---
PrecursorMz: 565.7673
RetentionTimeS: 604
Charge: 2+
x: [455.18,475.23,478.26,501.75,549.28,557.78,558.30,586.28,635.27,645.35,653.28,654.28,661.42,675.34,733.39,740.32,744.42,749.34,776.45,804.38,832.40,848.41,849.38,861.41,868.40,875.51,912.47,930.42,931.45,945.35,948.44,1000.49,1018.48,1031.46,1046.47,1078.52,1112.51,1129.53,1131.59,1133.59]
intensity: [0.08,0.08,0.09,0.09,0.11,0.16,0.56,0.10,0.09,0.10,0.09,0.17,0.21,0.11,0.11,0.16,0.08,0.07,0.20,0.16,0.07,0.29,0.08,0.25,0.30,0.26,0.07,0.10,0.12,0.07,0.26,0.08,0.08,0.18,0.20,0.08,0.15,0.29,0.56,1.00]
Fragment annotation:
b9^2+ 475.23
b4 478.26
b5-NH3 558.30
y6-H2O 635.27
y6 653.28
b7 733.39
b8 848.41
y8 868.40
b9-H2O 931.45
y9 1031.46
Peptide call: VYKSPASDTY - 99%
Modifications: none | Elemental formula: C51H75N11O18 | Monoisotopic mass: 1129.5292 Da | Precursor mass error: -8.0 ppm | Share of listed intensity explained: 26% | Backbone bonds with an ion: 6 of 9 | Precursor neutral mass: 1129.520 Da | Order not fixed by the main ion series: K3-S4, P5-S7

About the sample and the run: Sampled organism(s): Homo sapiens. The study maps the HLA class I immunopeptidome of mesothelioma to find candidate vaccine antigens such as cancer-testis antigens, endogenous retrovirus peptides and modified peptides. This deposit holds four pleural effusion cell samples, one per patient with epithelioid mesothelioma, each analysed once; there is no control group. Experimental condition: material: pleural effusion cells; clinical group: epithelioid malignant pleural mesothelioma; extract: HLA class I peptides (W6/32 immunoprecipitation). These peptides were analyzed without prior protease digestion. The experiment used Bruker Daltonics timsTOF series as its mass spectrometer.